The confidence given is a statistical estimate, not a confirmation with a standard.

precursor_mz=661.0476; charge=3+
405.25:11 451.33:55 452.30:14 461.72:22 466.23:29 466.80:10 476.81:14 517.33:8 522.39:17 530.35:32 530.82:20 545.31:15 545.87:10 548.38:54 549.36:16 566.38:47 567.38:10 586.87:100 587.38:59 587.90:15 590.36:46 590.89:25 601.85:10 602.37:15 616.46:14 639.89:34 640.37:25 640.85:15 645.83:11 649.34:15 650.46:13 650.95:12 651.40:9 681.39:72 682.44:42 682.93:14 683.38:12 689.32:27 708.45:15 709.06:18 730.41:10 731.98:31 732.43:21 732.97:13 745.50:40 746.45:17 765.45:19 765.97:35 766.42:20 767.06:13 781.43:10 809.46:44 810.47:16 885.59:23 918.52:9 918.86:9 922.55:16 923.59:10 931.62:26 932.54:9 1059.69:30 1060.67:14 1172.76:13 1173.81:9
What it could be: {"[+304.2071]-LVVEWQLQDDK[+304.2071]": "99%"}
Formula: C78[13C]14H147N17[15N]4O26 | Share of listed intensity explained: 55% | Backbone bonds with an ion: 8 of 10 | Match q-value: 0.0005 | Precursor neutral mass: 1980.121 Da | Order not fixed by the main ion series: L1-V3
Labelled peaks:
405.25 11 y4++
451.33 55 y1
452.30 14 y1 M+1
461.72 22 y5++
466.23 29 b5++
466.80 10 none
476.81 14 none
517.33 8 none
522.39 17 none
530.35 32 b6++
530.82 20 none
545.31 15 none
545.87 10 none
548.38 54 y2-H2O
549.36 16 none
566.38 47 y2
567.38 10 y2 M+1
586.87 100 b7++
587.38 59 none
587.90 15 none
590.36 46 none
590.89 25 none
601.85 10 none
602.37 15 none
616.46 14 b3
639.89 34 none
640.37 25 none
640.85 15 none
645.83 11 none
649.34 15 none
650.46 13 none
650.95 12 b8++
651.40 9 none
681.39 72 y3
682.44 42 y3 M+1
682.93 14 none
683.38 12 none
689.32 27 none
708.45 15 b9++
709.06 18 none
730.41 10 none
731.98 31 none
732.43 21 none
732.97 13 none
745.50 40 b4
746.45 17 b4 M+1
765.45 19 none
765.97 35 b10++
766.42 20 none
767.06 13 none
781.43 10 none
809.46 44 y4
810.47 16 y4 M+1
885.59 23 none
918.52 9 none
918.86 9 none
922.55 16 y5
923.59 10 y5 M+1
931.62 26 b5
932.54 9 b5 M+1
1059.69 30 b6
1060.67 14 b6 M+1
1172.76 13 b7
1173.81 9 b7 M+1

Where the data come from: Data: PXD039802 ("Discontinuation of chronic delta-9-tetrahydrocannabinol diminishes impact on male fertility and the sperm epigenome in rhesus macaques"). Origin (species): Macaca mulatta. Proteins were proteolysed with trypsin. Measurements were performed with Orbitrap Fusion as the instrument. MS2 resolution: low (0.5 m/z tolerance).